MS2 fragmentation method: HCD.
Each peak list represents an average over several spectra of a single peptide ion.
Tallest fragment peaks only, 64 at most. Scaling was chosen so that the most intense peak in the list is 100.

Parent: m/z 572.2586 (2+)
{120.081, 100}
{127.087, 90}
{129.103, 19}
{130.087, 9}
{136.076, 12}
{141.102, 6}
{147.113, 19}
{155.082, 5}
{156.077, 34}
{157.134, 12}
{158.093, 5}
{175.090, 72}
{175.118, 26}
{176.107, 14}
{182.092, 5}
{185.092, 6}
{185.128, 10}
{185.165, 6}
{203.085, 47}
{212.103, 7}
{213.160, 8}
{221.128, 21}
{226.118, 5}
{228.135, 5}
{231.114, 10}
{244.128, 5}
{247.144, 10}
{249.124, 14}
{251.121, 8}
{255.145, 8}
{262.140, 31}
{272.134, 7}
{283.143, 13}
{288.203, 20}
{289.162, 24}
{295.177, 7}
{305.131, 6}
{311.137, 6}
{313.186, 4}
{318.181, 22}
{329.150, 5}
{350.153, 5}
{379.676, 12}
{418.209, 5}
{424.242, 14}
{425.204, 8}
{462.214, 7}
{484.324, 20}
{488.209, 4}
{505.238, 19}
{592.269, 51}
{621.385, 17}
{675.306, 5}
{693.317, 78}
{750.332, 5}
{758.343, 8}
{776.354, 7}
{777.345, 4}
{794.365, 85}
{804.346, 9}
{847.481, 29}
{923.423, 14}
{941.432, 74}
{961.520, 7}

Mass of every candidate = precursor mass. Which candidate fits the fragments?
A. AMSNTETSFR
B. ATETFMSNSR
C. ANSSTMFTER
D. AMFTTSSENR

D: AMFTTSSENR. Matched b and y ions stand at 3 for A, 1 for B, 1 for C and 10 for D.

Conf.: 0.99
Fragment assignments: 120.081 immonium F; 158.093 y1-NH3; 175.090 a2; 175.118 y1; 203.085 b2; 221.128 int(FT-CO); 231.114 int(FT-H2O); 249.124 int(FT); 272.134 y2-NH3; 289.162 y2; 350.153 b3; 418.209 y3; 462.214 y8-H2O^2+; 488.209 y4-NH3; 505.238 y4; 592.269 y5; 675.306 y6-H2O; 693.317 y6; 776.354 y7-H2O; 777.345 y7-NH3; 794.365 y7; 923.423 y8-H2O; 941.432 y8